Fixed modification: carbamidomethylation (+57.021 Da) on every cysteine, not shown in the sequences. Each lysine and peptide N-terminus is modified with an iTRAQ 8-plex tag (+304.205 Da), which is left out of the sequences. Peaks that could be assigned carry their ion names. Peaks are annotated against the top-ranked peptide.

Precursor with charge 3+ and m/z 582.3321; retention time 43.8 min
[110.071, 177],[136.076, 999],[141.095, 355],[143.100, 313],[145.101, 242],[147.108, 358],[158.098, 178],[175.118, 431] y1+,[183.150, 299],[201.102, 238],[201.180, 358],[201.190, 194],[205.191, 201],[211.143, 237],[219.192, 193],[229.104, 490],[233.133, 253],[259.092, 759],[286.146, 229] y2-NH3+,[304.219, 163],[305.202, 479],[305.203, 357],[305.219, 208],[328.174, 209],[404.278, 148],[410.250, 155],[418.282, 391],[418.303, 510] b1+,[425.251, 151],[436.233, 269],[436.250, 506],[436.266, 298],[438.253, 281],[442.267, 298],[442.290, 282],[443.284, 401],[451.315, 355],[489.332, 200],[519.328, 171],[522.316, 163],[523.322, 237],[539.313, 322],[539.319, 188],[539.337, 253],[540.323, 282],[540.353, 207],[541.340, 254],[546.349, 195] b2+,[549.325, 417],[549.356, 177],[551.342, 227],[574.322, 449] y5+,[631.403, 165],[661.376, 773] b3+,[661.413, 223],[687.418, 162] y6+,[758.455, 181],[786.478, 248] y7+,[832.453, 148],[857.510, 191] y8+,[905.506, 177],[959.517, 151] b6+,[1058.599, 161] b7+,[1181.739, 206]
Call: IQDVQAVLISAQR, very strong
Modifications: only the fixed ones; Chemical formula: C69[13C]7H133N22[15N]O23; Calculated monoisotopic mass: 1744.0150 Da; Measured neutral mass: 1743.974 Da

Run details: Species sampled: Arachis hypogaea. Conditions of this sample: run type: fraction series; material: shell; extract: high-pH reversed-phase peptide fraction; itraq channels: mixed treatment conditions. Proteins were proteolysed with trypsin. Acquired on TripleTOF 5600.